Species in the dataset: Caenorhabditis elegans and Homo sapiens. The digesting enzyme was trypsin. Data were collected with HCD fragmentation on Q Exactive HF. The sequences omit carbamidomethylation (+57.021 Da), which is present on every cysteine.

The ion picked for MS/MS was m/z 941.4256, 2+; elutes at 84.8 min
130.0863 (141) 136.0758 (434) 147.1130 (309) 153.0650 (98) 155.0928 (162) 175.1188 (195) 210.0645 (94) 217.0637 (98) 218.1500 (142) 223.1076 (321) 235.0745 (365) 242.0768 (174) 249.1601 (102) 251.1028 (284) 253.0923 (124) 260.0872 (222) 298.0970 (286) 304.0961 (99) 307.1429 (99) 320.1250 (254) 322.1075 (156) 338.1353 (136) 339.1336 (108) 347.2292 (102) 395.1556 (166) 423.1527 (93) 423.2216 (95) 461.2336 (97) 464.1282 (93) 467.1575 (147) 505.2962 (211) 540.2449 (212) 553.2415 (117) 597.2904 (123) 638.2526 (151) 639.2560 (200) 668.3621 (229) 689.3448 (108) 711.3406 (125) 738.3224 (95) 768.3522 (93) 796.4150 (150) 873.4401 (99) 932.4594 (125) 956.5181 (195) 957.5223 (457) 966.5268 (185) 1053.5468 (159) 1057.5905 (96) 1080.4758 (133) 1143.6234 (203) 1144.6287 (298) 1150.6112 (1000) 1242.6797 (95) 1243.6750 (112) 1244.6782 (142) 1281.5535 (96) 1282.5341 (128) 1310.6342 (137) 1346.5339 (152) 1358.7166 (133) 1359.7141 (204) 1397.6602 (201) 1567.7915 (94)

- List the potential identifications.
  - SYSM[+15.9949]SCPSGLQYSASLK - very high

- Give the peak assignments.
    1150.6112 y11
  136.0758 imm(Y)
  223.1076 a2
  147.1130 y1
  251.1028 b2
  320.1250 b3-18
  668.3621 y6
  505.2962 y5
  966.5268 y9
  322.1075 internal SM[+15.9949]S
  796.4150 y7
  467.1575 b4-18
  130.0863 y1-17
  1310.6342 y12
  338.1353 b3
  347.2292 y3
  304.0961 internal SM[+15.9949]S-18

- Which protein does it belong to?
  Probable endochitinase (cht-1, Q11174, Caenorhabditis elegans), residues 506 to 522.

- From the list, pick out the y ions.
  y1, y3, y5, y6, y7, y9, y11 and y12.

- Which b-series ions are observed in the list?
  b2 and b3.

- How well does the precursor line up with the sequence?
  Theory gives m/z 941.4215; the error is then +4.4 ppm.